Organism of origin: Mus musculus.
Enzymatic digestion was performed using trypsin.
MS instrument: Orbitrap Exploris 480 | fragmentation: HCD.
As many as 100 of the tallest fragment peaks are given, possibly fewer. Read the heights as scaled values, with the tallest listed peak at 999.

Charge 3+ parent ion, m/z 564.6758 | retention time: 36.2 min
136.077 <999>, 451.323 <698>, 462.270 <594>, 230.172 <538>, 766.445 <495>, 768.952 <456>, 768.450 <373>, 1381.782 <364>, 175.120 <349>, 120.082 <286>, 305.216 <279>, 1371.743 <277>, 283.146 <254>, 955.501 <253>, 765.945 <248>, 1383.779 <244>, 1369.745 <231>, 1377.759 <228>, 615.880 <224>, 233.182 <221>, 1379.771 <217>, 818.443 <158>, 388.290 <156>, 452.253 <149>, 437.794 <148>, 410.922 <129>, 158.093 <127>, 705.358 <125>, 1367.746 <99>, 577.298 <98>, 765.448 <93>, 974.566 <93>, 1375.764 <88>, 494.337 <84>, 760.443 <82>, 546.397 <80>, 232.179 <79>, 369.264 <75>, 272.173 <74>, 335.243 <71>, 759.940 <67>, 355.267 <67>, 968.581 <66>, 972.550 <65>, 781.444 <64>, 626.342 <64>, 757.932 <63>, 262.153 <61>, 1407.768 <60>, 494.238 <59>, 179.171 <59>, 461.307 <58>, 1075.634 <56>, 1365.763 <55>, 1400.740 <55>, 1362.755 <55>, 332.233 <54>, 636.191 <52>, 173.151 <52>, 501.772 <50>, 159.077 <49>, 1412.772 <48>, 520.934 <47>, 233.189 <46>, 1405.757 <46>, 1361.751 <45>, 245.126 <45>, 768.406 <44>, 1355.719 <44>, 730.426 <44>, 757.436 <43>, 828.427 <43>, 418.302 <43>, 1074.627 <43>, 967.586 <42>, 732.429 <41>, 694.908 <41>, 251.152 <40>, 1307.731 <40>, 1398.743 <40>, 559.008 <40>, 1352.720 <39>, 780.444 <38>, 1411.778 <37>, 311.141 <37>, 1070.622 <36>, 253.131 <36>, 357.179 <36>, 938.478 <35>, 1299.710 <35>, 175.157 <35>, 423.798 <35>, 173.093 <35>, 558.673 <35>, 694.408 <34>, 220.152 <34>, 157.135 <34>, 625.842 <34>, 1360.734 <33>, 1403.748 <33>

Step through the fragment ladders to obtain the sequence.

Precursor m/z = 564.6758, charge = 3+, neutral mass = 1691.006 Da.

y series, read from the C-terminus, starting from water plus a proton (19.018):
y1 175.120: +156.102 = R
y2 262.153: +87.033 = S
y4 462.270: +200.117 = a gap (could be L/I + S, or T + V, in either order)
y5 577.298: +115.028 = D
y6 705.358: +128.060 = Q
y7 818.443: +113.085 = L/I
y8 955.501: +137.058 = H
Remainder from the last y ion to MH+: 736.51 = K(+304.21) with the terminal +304.21

Together the steps give (tmtpro)-K(tmtpro)HLQD{200.117}SR, with each open stretch written as its mass. Any L could be I.

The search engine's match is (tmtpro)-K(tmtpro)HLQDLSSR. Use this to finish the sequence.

200.117 Da is LS, whose residues add up to 200.116.
The peptide's calculated mass is 1690.998 Da.

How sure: secure
Assigned peaks: 158.09 y1-NH3, 175.12 y1, 245.13 y2-NH3, 262.15 y2, 305.22 intact tag, 369.26 b1(2+), 437.79 b2(2+), 462.27 y4, 494.34 b3(2+), 558.67 precursor-H2O(3+), 559.01 precursor-H2O(3+) isotope, 577.30 y5, 615.88 b5(2+), 705.36 y6, 818.44 y7, 938.48 y8-NH3, 955.50 y8